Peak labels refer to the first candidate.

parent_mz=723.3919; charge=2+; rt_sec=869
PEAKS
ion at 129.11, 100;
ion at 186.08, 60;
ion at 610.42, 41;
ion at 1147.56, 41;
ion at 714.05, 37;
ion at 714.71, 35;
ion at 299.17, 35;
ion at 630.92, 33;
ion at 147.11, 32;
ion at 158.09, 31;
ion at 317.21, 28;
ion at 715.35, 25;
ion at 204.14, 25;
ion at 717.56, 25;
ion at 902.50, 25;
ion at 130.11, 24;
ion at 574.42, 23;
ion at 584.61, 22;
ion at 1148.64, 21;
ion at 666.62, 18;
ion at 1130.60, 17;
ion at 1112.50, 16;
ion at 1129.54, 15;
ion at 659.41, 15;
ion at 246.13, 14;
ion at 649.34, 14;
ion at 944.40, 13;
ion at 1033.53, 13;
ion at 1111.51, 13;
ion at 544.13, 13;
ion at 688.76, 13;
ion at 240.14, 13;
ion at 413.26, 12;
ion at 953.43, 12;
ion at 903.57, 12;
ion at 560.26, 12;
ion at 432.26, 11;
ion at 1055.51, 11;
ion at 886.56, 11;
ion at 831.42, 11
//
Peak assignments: 147.11: y1; 204.14: y2; 317.21: y3; 432.26: y4; 560.26: y5; 659.41: y6; 902.50: y8; 1033.53: y9; 1147.56: y10; 574.42: y10 2+; 630.92: y11 2+; 666.62: y12 2+; 186.08: b2; 299.17: b3; 413.26: b4; 544.13: b5; 886.56: b8; 1129.54: b10; 129.11: y1-H2O; 1130.60: y10-NH3; 1111.51: b10-H2O; 1112.50: b10-NH3; 158.09: a2; 714.05: parent-H2O 2+; 715.35: parent-NH3 2+; 903.57: y8 13C; 1148.64: y10 13C
Possible peptides:
1) NAINMKDVKDLGK, probability 0.99
Mods: none
Molecular formula: C61H108N18O20S
Calculated monoisotopic mass: 1444.7708 Da
Precursor mass error: -1.1 ppm
Intensity explained: 74%
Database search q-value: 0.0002
Species: Mus musculus
Observed mass: 1444.769 Da
Order taken from the database: K6-D7

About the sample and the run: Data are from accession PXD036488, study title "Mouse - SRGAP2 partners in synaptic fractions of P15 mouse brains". Species of origin: Mus musculus. Recorded for this sample: strain: Swiss; material: brain synaptic membrane fraction; time: postnatal day 15; extract: co-immunoprecipitation, on-bead tryptic digest. The protein sample was treated with trypsin for digestion. Spectra were acquired by HCD fragmentation; the instrument was Orbitrap Fusion. Fragment m/z values are accurate only to about 0.5.